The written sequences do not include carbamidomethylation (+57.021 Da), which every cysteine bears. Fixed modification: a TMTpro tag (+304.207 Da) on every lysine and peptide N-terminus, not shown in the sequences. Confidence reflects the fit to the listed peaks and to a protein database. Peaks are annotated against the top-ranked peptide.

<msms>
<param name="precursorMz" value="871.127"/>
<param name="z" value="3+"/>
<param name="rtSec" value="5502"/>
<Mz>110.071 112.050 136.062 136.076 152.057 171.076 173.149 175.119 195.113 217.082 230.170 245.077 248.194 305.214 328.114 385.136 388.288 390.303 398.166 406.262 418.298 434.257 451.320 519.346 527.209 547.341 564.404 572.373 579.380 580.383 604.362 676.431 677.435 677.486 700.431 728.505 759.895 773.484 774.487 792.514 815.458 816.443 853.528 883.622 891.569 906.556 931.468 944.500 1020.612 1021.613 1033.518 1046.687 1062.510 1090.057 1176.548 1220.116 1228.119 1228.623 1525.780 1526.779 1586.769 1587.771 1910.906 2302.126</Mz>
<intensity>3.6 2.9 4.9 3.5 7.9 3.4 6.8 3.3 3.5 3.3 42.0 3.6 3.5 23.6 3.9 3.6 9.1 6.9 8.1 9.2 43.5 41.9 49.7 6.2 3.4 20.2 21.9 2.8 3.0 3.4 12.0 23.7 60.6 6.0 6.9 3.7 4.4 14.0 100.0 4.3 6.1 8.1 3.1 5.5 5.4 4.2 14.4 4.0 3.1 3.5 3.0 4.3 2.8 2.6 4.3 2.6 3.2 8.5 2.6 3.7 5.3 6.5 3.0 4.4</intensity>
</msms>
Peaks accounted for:
mz,ion
136.076,imm. Y
305.214,cleaved tag
328.114,internal PDD
385.136,internal GPDD
406.262,a1
434.257,b1
451.320,y1
519.346,a2
547.341,b2
604.362,b3
816.443,b5
883.622,y2
931.468,b6
1046.687,y3
1062.510,b7
1176.548,b8
Sequences that fit:
1. EIGPDDMNMEEYKK (secure)
Molecular formula: C95[13C]21H186N20[15N]6O36S2 | Calculated monoisotopic mass: 2610.3491 Da | Share of listed intensity explained: 30% | Bonds covered: 10 of 13 | Source protein: Ubiquitin carboxyl-terminal hydrolase 28 (USP28, Q96RU2) | Neutral mass: 2610.359 Da

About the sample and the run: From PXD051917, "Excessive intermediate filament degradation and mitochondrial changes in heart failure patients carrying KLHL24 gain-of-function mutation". Material from Homo sapiens was analysed. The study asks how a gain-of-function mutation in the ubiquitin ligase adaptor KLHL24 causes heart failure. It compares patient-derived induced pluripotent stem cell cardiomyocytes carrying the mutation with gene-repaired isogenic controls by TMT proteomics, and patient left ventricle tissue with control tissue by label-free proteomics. Digestion protease: trypsin. Fragment spectra were generated by HCD and measured on Orbitrap Exploris 480.